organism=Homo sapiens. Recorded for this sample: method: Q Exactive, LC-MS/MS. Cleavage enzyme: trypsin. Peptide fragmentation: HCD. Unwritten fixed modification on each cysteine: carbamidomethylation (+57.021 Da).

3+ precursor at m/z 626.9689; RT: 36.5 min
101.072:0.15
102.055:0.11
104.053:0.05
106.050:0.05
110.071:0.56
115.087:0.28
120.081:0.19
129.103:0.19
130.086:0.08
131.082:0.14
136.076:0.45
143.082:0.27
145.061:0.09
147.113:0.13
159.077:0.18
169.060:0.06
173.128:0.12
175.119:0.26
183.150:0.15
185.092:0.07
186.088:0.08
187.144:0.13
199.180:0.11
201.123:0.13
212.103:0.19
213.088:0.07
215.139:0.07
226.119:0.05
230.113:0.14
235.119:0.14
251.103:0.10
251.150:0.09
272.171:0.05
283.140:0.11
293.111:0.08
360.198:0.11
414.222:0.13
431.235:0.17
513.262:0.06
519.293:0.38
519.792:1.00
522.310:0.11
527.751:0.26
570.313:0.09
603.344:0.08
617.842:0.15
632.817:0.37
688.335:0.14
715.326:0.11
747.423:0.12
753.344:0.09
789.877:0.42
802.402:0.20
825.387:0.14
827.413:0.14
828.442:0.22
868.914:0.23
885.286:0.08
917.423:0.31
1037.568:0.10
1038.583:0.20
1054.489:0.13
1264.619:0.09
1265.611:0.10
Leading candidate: AASAGQEPLHN(+0.98)EELAGAGR - almost certain
Mods: deamidation on N11
Molecular formula: C77H123N25O30
Calculated mass: 1877.8868 Da
Mass error: -1.0 ppm
Bond coverage: 10 of 18
From protein: DDRGK domain-containing protein 1 (DDRGK1, Q96HY6)
Location: 28-46
Protein's organism: Homo sapiens
Measured neutral mass: 1877.885 Da
Annotation:
175.119,y1
360.198,y4
431.235,y5
802.402,y8
917.423,y9
1054.489,y10
527.751,y10(2+)
1264.619,y12
632.817,y12(2+)
789.877,y15(2+)
825.387,y16(2+)
868.914,y17(2+)
143.082,b2
230.113,b3
688.335,y13-18(2+)
212.103,b3-18
283.140,b4-18
115.087,a2
131.082,int AS-28
159.077,int AS
186.088,int GQ
251.150,int LH
101.072,Imm-Q
102.055,Imm-E
110.071,Imm-H